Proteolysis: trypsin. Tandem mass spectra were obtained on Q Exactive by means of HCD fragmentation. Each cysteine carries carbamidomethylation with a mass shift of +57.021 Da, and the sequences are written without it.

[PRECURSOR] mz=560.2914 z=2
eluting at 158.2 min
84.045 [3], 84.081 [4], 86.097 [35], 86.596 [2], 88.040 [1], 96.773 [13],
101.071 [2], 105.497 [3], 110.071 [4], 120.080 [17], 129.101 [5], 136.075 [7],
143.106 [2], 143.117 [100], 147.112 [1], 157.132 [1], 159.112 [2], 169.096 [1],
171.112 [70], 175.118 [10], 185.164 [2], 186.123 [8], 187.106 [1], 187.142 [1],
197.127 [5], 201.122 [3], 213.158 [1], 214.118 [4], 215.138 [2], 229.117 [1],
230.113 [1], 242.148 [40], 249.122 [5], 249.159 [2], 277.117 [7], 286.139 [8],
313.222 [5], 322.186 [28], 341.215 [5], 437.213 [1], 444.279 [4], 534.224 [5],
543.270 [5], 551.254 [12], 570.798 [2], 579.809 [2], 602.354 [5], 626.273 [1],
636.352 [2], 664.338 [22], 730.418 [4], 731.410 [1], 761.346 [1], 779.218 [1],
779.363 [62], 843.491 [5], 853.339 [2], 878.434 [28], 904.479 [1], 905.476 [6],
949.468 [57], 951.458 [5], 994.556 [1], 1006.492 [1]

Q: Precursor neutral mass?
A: The expression (m/z − 1.00728) × 2 evaluates to 1118.568 Da.

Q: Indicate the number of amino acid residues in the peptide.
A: The peptide is 10 residues long.

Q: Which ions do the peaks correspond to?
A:
m/z 175.118: y1 +R
m/z 322.186: y2 +F
m/z 437.213: y3 +D
m/z 551.254: y4 +N
m/z 664.338: y5 +L
m/z 779.363: y6 +D
m/z 878.434: y7 +V
m/z 949.468: y8 +A
m/z 171.112: b2 +AV
m/z 242.148: b3 +A
m/z 341.215: b4 +V
m/z 534.224: y4-NH3
m/z 761.346: y6-H2O
m/z 143.117: a2
m/z 313.222: a4
m/z 201.122: int DL-CO
m/z 229.117: int DL
m/z 286.139: int AVD
m/z 86.097: imm. L/I
m/z 88.040: imm. D
m/z 120.080: imm. F

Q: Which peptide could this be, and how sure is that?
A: AVAVDLNDFR, 99%

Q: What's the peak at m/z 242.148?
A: It is b3 at m/z 242.148: the first 3 residues (AVA), charge 1+.

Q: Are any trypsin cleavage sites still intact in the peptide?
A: The peptide contains none.